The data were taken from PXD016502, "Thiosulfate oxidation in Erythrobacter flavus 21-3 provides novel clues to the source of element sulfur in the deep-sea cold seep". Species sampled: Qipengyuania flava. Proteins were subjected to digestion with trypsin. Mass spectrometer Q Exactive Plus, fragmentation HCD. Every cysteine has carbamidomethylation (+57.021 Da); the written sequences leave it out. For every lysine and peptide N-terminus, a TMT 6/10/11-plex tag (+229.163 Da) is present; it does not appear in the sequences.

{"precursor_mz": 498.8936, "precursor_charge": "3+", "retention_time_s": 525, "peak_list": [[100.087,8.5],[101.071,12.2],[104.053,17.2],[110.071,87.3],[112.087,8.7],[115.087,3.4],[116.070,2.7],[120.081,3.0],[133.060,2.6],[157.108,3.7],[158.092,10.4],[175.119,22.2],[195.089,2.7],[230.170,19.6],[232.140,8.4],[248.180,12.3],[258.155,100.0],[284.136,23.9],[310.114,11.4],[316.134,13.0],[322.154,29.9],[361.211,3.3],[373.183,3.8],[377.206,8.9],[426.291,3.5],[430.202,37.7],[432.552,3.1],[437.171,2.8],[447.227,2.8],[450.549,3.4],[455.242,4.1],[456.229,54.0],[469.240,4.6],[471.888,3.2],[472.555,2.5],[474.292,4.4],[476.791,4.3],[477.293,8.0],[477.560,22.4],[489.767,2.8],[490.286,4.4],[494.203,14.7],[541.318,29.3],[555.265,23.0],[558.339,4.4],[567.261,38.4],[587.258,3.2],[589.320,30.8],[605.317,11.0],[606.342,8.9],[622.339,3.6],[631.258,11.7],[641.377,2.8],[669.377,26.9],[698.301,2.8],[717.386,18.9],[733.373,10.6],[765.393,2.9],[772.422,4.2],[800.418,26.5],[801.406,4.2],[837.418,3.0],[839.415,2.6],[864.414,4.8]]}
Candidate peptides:
1) MLDQM(ox)HGDM(ox)R (likely)
2) M(ox)LDQMHGDM(ox)R (long shot)
Measured neutral mass: 1493.659 Da
Matched peaks (top candidate): [(101.071, "immonium Q"), (104.053, "immonium M"), (110.071, "immonium H"), (112.087, "immonium R-NH3"), (157.108, "y1-H2O"), (158.092, "y1-NH3"), (175.119, "y1"), (230.170, "tag ion"), (258.155, "y2-CH4SO"), (284.136, "y5-CH4SO²⁺"), (310.114, "internal HGD"), (316.134, "y5²⁺"), (322.154, "y2"), (361.211, "b1"), (373.183, "y3-CH4SO"), (430.202, "y4-CH4SO"), (474.292, "b2"), (477.560, "prec-CH4SO³⁺"), (494.203, "y4"), (567.261, "y5-CH4SO"), (587.258, "b8²⁺"), (589.320, "b3"), (631.258, "y5"), (717.386, "b4"), (800.418, "b5-CH4SO"), (864.414, "b5")]